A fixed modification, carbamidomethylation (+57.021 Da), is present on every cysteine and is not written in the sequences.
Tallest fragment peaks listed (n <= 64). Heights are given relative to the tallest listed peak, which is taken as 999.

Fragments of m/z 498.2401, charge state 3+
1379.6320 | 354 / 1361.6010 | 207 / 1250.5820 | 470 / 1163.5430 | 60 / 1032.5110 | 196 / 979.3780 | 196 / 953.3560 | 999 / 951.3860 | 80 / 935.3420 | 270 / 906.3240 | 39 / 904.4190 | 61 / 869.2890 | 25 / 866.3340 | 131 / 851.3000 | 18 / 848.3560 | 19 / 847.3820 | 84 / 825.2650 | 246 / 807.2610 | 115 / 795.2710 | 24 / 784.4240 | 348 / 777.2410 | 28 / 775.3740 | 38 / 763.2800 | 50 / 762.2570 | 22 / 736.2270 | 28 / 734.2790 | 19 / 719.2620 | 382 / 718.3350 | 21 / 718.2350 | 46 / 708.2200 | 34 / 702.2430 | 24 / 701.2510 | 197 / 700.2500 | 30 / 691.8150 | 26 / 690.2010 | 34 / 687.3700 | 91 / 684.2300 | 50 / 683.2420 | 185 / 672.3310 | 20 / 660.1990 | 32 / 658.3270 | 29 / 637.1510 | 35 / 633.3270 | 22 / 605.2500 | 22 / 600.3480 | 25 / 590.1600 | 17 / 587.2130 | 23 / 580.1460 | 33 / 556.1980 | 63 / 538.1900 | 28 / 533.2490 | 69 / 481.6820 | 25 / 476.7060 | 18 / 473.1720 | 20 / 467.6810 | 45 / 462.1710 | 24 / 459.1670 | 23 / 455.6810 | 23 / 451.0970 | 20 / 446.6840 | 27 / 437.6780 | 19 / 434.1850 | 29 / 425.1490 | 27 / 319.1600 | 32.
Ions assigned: y3 +GDK = 319.1600 | y4 +D = 434.1850 | y5 +V = 533.2490 | y7 +EI = 775.3740 | y8 +E = 904.4190 | y9 +K = 1032.5110 | y10 +M = 1163.5430 | y11 +S = 1250.5820 | y12 +E = 1379.6320 | b6 = 718.3350 | b7 +E = 847.3820 | y12-H2O = 1361.6010
Best candidate: LESMKEEIVDGDK
How sure: 0.99
Formula: C62H105N15O25S; Theoretical neutral mass: 1491.7127 Da; Error: -9.5 ppm; Explained intensity: 27%; Backbone bonds with an ion: 10 of 12; Source protein: Uncharacterized protein (PDIGIT_LOCUS15170, A0A9W4UV03); Residues: 360-372; Protein's organism: Periconia digitata; Measured neutral mass: 1491.698 Da

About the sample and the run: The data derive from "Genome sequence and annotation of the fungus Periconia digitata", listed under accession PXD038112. Organism: Periconia digitata. The sample: strain: Y3 (CNCM I-4278); material: mycelium. The peptides come from proteins digested with trypsin. The experiment used timsTOF Pro as its mass spectrometer.